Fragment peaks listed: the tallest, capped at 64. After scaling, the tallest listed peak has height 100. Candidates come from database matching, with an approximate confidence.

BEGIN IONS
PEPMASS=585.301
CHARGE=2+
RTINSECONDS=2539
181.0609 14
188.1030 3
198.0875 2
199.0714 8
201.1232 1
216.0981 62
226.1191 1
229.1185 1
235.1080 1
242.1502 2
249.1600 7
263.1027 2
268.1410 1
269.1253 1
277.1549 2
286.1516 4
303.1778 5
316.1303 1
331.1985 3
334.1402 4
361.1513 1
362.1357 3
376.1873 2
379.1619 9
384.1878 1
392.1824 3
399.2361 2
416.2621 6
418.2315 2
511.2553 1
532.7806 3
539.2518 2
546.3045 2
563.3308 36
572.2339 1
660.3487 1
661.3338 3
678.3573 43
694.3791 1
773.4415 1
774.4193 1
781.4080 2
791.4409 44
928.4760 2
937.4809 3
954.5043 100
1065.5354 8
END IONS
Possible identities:
  SQYLDFLQR - 0.99
Mods: none | Elemental formula: C53H80N14O16 | Monoisotopic mass: 1168.5877 Da | Explained intensity: 91% | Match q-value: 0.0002 | Species: Chlorobaculum tepidum | Precursor neutral mass: 1168.587 Da | Stretches of unproven order: S1-Q2, Q8-R9
Peaks accounted for:
a2: 188.1030
b2-H2O: 198.0875
b2-NH3: 199.0714
LD-CO internal: 201.1232
b2: 216.0981
LD internal: 229.1185
DF-CO internal: 235.1080
LQ internal: 242.1502
YL-CO internal: 249.1600
DF internal: 263.1027
YL internal: 277.1549
y2-NH3: 286.1516
y2: 303.1778
b3-H2O: 361.1513
b3-NH3: 362.1357
LDF internal: 376.1873
b3: 379.1619
YLD internal: 392.1824
y3-NH3: 399.2361
y3: 416.2621
y8-H2O^2+: 532.7806
YLDF internal: 539.2518
y4-NH3: 546.3045
y4: 563.3308
y5-H2O: 660.3487
y5-NH3: 661.3338
y5: 678.3573
y6-NH3: 774.4193
y6: 791.4409
y7-NH3: 937.4809
y7: 954.5043
y8-NH3: 1065.5354

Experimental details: Species sampled: Chlorobaculum tepidum TLS. Digestion of the proteins employed trypsin. Fragmentation | HCD.